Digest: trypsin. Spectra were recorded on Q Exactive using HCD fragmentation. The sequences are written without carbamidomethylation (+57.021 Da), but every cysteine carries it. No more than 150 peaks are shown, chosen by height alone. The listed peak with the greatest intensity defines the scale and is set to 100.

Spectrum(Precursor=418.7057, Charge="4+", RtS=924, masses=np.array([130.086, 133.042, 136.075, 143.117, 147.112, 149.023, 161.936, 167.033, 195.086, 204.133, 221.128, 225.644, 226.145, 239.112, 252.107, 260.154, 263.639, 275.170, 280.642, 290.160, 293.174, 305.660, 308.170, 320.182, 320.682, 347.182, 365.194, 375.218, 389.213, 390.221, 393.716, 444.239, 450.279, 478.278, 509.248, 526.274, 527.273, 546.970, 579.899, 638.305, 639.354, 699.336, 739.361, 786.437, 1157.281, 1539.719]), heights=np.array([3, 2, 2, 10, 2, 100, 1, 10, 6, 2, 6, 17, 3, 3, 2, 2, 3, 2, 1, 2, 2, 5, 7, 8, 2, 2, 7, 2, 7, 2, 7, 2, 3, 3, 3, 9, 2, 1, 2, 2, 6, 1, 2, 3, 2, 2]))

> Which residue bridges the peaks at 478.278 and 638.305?
With a residue mass of 160.031, cysteine (C) with carbamidomethylation matches the gap of 160.027.

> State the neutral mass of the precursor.
It is 1670.794 Da, since (m/z − 1.00728) × 4 gives that value.

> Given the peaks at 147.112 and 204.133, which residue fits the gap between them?
They sit 57.021 apart, and that matches glycine (G) (residue mass 57.021).

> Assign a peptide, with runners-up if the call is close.
GLHGICM[Oxidation]TFLHNAGK
Confidence: near certain, 98%

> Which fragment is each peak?
y_1-NH3 at 130.086 | C(cam) immonium at 133.042 | a_2 at 143.117 | y_1 at 147.112 | y_2 at 204.133 | y_5 2+ at 263.639 | y_3 at 275.170 | b_3-H2O at 290.160 | b_3 at 308.170 | y_6 2+ at 320.182 | y_6 2+ 13C at 320.682 | b_4-H2O at 347.182 | b_4 at 365.194 | y_4 at 389.213 | y_4 13C at 390.221 | y_7 2+ at 393.716 | y_8 2+ at 444.239 | a_5 at 450.279 | b_5 at 478.278 | b_14 3+ at 509.248 | y_5 at 526.274 | y_5 13C at 527.273 | b_6 at 638.305 | y_6 at 639.354 | b_12 2+ at 699.336 | y_7 at 786.437

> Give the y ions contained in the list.
y1, y2, y3, y4, y5, y6, y7 and y8.

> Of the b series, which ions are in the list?
b3, b4, b5, b6, b12 and b14.

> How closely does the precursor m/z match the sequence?
That is an error of -5.0 ppm, since the calculated m/z is 418.7078.